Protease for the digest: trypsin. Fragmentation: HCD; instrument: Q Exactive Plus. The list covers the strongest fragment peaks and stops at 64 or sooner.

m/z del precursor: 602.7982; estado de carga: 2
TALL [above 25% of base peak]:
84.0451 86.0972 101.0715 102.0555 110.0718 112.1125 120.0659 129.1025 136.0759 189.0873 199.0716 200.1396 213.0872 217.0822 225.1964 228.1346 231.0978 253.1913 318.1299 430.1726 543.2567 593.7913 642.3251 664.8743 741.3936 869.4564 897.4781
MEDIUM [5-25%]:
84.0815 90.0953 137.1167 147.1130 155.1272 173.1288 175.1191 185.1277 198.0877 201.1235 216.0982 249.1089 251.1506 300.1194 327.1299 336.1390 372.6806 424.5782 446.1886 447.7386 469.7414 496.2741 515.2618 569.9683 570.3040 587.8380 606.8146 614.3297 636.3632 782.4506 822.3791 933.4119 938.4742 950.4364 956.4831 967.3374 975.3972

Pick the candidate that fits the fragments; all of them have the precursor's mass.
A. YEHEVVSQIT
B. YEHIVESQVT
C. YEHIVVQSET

The answer is C.

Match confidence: firm, 99%
Annotated peaks: imm. E-H2O 84.0451, imm. L/I 86.0972, imm. Q 101.0715, y1-H2O 102.0555, imm. H 110.0718, y1 120.0659, imm. Y 136.0759, internal SE-CO 189.0873, internal QS-H2O 198.0877, internal SE-H2O 199.0716, internal VQ-CO 200.1396, internal QS 216.0982, internal SE 217.0822, internal VQ 228.1346, y2-H2O 231.0978, y2 249.1089, internal HI 251.1506, y3-H2O 318.1299, y3 336.1390, b3 430.1726, y4-H2O 446.1886, y8-H2O^2 447.7386, b8-H2O^2 469.7414, a4 515.2618, b4 543.2567, precursor-H2O^2 593.7913, a5 614.3297, b5 642.3251, b6 741.3936, b7 869.4564, b8-H2O 938.4742, b8 956.4831